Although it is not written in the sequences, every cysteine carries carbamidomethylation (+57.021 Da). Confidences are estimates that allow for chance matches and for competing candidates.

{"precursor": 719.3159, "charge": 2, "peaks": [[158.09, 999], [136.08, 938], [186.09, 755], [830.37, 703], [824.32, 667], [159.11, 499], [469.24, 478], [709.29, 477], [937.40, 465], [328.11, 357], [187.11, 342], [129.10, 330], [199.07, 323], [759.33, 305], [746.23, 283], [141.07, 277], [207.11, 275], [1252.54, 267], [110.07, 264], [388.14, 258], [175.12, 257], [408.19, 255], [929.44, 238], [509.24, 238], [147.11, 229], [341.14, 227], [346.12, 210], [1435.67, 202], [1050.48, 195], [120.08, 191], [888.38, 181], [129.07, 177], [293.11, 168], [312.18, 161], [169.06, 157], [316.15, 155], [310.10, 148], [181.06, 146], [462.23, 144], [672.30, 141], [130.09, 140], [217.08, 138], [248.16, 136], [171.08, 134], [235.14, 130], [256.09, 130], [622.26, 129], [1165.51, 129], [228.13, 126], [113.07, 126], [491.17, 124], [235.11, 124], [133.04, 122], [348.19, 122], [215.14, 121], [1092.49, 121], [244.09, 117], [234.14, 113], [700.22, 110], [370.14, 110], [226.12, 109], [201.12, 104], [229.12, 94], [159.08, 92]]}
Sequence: NASDLLDSCNNSK - confident, 99%
Modified residues: only the fixed ones
Chemical formula: C55H92N18O25S
Calculated monoisotopic mass: 1436.6202 Da
Precursor error: -2.0 ppm
Cleavages seen: 11 of 12
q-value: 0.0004
Observed mass: 1436.617 Da
Fragment assignments: 129.10 y1-18, 130.09 y1-17, 133.04 immonium C(cam), 147.11 y1, 158.09 a2, 169.06 b2-17, 186.09 b2, 234.14 y2, 256.09 b3-17, 316.15 internal SDL, 348.19 y3, 370.14 b4-18, 388.14 b4, 462.23 y4, 622.26 y5, 709.29 y6, 824.32 y7, 937.40 y8, 1050.48 y9, 1165.51 y10, 1252.54 y11

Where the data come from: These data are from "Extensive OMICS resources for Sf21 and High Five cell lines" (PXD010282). Species in the dataset: Spodoptera frugiperda and Trichoplusia ni. Conditions of this sample: strain: Sf21; material: cells; extract: tryptic peptides, high pH reversed-phase prefractionated; method: MaxQuant Andromeda peak list, HCD FTMS. Proteins were cut into peptides with trypsin. Fragment m/z values are singly charged equivalents where a charge could be assigned, and as recorded otherwise.